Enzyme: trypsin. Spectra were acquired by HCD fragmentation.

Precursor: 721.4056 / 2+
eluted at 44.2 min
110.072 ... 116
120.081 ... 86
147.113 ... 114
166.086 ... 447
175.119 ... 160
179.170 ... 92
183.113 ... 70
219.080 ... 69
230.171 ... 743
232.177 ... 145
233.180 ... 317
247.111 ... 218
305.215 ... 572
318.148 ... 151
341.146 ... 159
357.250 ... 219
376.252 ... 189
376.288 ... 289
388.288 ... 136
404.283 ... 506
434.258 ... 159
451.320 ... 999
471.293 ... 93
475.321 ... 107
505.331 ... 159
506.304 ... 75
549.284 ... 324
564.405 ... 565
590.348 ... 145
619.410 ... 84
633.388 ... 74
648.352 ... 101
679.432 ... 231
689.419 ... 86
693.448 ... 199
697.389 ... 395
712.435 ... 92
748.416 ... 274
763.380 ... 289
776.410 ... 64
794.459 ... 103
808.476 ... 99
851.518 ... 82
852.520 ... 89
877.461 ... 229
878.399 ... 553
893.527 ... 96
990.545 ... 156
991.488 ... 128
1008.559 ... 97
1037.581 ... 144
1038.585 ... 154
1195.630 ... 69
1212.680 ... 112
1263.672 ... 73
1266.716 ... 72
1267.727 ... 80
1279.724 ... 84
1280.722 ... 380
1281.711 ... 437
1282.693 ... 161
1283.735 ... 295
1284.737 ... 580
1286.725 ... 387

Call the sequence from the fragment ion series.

Precursor at m/z 721.4056 and 2+, hence neutral mass 1440.797 Da.

Stepping through the y ions from the C-terminus, beginning from water plus a proton (19.018):
y1 451.320: +432.302 = K(+304.21)
y2 564.405: +113.085 = L/I
y3 679.432: +115.027 = D
y4 794.459: +115.027 = D
y5 893.527: +99.068 = V
y6 1008.559: +115.032 = D
The last y ion falls 433.24 short of MH+, which corresponds to E with the terminal +304.21

We read the b series from the N-terminus, starting from a proton (1.007):
b1 434.258: +433.251 = E with the terminal +304.21
b2 549.284: +115.026 = D
b3 648.352: +99.068 = V
b4 763.380: +115.028 = D
b5 878.399: +115.019 = D
b6 991.488: +113.089 = L/I
Spacing between the final b ion and MH+ minus water: 432.31 = K(+304.21)

The matching peptide is [TMTpro]-EDVDDIK[TMTpro]; 1440.796 Da is its calculated mass. The masses do not tell L from I, so that choice is not read from the ladders.

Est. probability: 0.99
Peak annotations: y1 451.320; y2 564.405; y3 679.432; y4 794.459; y5 893.527; y6 1008.559; b1 434.258; b2 549.284; b3 648.352; b4 763.380; b5 878.399; b6 991.488; y6-H2O 990.545; cleaved tag 305.215
Probable co-eluting peptide: [TMTpro]-VTQDELK[TMTpro] (2+, m/z 720.93): b2 505.331; b3 633.388; y3 693.448; b4 748.416; y4 808.476; b5 877.461; y6 1037.581